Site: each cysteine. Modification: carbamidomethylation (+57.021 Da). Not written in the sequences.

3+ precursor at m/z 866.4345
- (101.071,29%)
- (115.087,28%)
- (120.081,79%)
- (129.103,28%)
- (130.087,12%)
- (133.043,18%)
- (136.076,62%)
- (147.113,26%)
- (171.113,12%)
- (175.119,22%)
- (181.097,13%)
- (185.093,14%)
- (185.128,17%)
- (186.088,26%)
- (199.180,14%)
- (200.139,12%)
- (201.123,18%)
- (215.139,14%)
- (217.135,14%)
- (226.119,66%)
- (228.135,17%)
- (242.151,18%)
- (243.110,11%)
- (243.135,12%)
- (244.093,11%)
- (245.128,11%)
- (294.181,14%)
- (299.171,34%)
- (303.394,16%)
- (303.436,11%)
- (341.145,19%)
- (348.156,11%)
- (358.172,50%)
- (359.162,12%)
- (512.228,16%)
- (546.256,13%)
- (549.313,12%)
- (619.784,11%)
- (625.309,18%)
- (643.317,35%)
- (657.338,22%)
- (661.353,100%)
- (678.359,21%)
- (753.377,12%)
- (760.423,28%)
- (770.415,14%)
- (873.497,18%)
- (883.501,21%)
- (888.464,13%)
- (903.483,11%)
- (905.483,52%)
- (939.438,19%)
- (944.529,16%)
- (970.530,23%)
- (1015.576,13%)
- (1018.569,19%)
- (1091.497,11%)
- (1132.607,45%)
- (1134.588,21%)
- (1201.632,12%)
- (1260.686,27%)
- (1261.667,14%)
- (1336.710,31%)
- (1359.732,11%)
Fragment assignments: 175.119 -> y1 | 549.313 -> y4 | 678.359 -> y5 | 905.483 -> y7 | 1018.569 -> y8 | 1132.607 -> y9 | 1260.686 -> y10 | 1359.732 -> y11 | 1091.497 -> b9 | 546.256 -> b9++ | 619.784 -> b10++ | 888.464 -> y7-NH3 | 101.071 -> immonium Q | 120.081 -> immonium F | 133.043 -> immonium C(cam)
Match: KM[Oxidation]VTTECPQFVQNINIENLFR (highly likely)
Elemental formula: C113H181N31O35S2 | Error: +1.5 ppm | Matched intensity: 26% | Cleavages seen: 9 of 20 | Source protein: Protein S100-A8 (S100a8, P27005) | Location: 36-56 | Organism: Mus musculus | Observed mass: 2596.282 Da
Likely interfering peptide: HYTIAALLSPYSYSTTAVVSNPQN, 3+, precursor 866.44. Ions: 358.172 -> y3 | 657.338 -> b6 | 770.415 -> b7 | 883.501 -> b8 | 970.530 -> b9

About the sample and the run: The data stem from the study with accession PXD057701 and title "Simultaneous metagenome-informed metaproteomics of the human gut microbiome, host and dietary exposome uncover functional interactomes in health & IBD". Organisms in this study: Homo sapiens and Mus musculus. Protease used: trypsin. The fragmentation method was HCD.